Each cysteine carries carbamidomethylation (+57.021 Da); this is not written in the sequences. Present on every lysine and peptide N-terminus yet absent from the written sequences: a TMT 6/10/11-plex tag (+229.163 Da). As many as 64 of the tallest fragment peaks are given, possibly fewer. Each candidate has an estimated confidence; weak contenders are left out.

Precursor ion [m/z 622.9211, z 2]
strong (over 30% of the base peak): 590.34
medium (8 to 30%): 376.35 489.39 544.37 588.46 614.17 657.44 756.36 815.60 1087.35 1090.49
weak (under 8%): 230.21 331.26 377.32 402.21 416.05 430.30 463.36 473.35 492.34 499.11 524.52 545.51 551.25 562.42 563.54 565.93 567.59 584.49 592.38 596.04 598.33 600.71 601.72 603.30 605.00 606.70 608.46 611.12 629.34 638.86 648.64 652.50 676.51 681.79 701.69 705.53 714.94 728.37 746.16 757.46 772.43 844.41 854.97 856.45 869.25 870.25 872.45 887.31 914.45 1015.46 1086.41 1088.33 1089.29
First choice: TVNLVLK (0.99)
Calculated monoisotopic mass: 1243.8270 Da | Precursor error: +0.6 ppm | Cleavages seen: 6 of 6 | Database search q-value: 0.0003 | Protein: Dystonin (DST, Q03001) | Position in protein: 1173-1179 | Organism: Homo sapiens | Precursor neutral mass: 1243.828 Da
Ions assigned: 331.26 is b1, 376.35 is y1, 377.32 is y1 iso1, 430.30 is b2, 489.39 is y2, 544.37 is b3, 545.51 is b3 iso1, 588.46 is y3, 614.17 is p-H2O++, 657.44 is b4, 756.36 is b5, 757.46 is b5 iso1, 815.60 is y5

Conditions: Species: Homo sapiens. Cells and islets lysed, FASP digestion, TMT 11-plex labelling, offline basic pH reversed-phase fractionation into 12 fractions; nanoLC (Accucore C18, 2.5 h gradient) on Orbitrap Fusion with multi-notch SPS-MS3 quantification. Sample conditions: run type: fraction series; material: hiPSC-derived pancreatic endocrine cells and adult pancreatic islets (mixed in TMT pool); extract: basic pH reversed-phase peptide fraction. Proteins were proteolysed with trypsin. The instrument was Orbitrap Fusion, and the fragmentation method was CID. MS2 resolution: low (0.5 m/z tolerance).